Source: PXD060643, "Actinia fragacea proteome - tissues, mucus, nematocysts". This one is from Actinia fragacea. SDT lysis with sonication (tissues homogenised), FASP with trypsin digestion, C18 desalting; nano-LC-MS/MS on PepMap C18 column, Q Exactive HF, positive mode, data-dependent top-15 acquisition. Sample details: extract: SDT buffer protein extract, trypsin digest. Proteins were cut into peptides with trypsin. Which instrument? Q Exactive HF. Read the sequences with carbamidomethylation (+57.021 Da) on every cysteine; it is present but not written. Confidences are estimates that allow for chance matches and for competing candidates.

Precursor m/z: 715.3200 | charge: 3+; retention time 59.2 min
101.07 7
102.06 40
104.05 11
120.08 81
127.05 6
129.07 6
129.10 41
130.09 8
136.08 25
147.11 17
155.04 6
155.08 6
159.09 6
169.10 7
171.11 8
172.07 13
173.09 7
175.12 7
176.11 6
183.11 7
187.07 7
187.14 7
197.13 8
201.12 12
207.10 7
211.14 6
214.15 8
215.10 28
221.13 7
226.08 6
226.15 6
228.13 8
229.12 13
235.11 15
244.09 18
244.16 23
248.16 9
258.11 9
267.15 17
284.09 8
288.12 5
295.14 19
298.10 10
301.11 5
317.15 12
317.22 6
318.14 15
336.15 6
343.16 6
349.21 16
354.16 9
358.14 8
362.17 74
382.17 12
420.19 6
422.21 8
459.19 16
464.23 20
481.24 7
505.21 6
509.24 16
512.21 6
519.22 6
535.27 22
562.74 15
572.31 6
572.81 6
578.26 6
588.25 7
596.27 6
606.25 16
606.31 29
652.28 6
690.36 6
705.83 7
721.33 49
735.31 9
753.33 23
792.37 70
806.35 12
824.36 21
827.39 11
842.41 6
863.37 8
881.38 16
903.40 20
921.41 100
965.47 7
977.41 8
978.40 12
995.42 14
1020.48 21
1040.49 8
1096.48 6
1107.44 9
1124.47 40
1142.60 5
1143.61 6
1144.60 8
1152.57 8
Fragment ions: {"y1": 147.11, "y2": 248.16, "y3": 349.21, "y4": 464.23, "y5": 535.27, "y6": 606.31, "y7": 721.33, "y8": 792.37, "y9": 921.41, "y10": 1020.48, "b4": 459.19, "b5": 606.25, "b6": 753.33, "b7": 824.36, "b8": 881.38, "b9": 995.42, "b10": 1124.47, "y1-H2O": 129.10, "y1-NH3": 130.09, "y6-NH3(2+)": 295.14, "y9-H2O": 903.40, "b5-H2O": 588.25, "b6-H2O": 735.31, "b7-H2O": 806.35, "b8-H2O": 863.37, "b9-H2O": 977.41, "b9-NH3": 978.40, "b10-NH3": 1107.44, "a2": 171.11, "a5": 578.26, "AG-CO internal": 101.07, "AG internal": 129.07, "GN internal": 172.07, "AD internal": 187.07, "EV-CO internal": 201.12, "NE-H2O internal": 226.08, "EV internal": 229.12, "NE internal": 244.09, "ADA internal": 258.11, "ADT internal": 288.12, "GNE internal": 301.11, "NEV internal": 343.16, "PME internal": 358.14, "PMEF internal": 505.21, "PMEFF internal": 652.28, "immonium E": 102.06, "immonium M": 104.05, "immonium F": 120.08}
Candidates, best first:
1. TPMEFFAGNEVEADAADTTK | very strong
PTMs: none
Calculated monoisotopic mass: 2142.9416 Da
Precursor mass error: -1.6 ppm
Intensity explained: 63%
Cleavages seen: 16 of 19
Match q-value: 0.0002
Observed mass: 2142.938 Da